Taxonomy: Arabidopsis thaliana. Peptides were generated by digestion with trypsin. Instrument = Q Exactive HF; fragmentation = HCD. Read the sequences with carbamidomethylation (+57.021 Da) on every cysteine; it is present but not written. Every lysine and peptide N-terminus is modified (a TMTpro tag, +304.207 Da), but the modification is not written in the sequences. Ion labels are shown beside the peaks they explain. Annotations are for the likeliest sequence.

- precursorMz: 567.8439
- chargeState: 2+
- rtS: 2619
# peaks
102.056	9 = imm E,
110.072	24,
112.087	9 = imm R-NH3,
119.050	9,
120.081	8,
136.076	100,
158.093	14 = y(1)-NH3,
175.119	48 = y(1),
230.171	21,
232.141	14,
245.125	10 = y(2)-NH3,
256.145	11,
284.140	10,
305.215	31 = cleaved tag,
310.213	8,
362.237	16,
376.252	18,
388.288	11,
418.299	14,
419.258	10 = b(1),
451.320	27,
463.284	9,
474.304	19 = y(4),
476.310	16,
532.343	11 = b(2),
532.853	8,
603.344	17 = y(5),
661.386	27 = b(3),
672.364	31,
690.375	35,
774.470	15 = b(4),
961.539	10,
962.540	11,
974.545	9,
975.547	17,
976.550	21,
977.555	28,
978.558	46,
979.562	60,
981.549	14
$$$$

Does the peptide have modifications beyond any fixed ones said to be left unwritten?
Modifications to report: none.

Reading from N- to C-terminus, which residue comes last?
R (arginine).

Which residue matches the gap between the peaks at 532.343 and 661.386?
A gap of 129.043 fits glutamate (E), residue mass 129.043.

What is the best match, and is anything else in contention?
NIELVSR [0.85]; else NLELVSR [0.05]; else NIEIVSR [0.05]
The sequence fits with Ile and with Leu.

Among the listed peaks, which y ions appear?
y1, y4 and y5.

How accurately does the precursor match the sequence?
Theoretical m/z = 567.8437, thus error = +0.3 ppm.